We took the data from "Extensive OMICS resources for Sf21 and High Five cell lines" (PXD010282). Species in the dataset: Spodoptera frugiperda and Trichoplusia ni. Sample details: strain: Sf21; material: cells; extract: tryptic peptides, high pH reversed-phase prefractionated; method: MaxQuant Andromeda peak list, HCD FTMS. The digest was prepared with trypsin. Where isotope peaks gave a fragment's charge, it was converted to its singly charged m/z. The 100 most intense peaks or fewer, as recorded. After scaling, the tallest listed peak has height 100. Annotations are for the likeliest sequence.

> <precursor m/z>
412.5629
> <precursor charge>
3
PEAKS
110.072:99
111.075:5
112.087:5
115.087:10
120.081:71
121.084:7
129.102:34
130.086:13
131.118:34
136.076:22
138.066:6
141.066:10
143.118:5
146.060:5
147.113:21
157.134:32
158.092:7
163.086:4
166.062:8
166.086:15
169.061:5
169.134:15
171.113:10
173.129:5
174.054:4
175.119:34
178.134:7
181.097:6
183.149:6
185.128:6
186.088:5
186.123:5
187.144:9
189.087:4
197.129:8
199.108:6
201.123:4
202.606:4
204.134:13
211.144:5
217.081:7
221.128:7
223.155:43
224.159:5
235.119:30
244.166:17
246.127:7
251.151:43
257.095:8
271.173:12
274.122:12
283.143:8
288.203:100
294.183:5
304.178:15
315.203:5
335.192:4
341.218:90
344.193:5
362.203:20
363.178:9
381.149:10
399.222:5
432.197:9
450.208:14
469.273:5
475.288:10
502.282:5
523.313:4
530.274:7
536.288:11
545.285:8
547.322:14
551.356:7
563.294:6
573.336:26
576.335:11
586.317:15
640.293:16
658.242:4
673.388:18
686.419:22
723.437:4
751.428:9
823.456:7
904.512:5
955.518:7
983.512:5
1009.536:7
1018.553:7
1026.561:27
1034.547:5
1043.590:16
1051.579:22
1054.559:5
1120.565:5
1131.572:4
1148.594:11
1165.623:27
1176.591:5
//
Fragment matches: 110.072 [imm(H)]; 111.075 [imm(H) 13C]; 129.102 [y1-18]; 130.086 [y1-17]; 147.113 [y1]; 186.123 [y2-18]; 204.134 [y2]; 235.119 [b2]; 344.193 [y4-18]; 362.203 [y4]; 363.178 [b3]; 399.222 [int. SLPT]; 432.197 [b4-18]; 450.208 [b4]; 475.288 [y5]; 536.288 [b11-18^2+]; 545.285 [b11^2+]; 563.294 [b5]; 576.335 [y6]; 673.388 [y7]
Peptide matches:
#1 PHQSLPTIGTGK, 99%
Mods: none; Mass error: -0.1 ppm; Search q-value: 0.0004; Order not shown by the fragments: P1-H2, G9-T10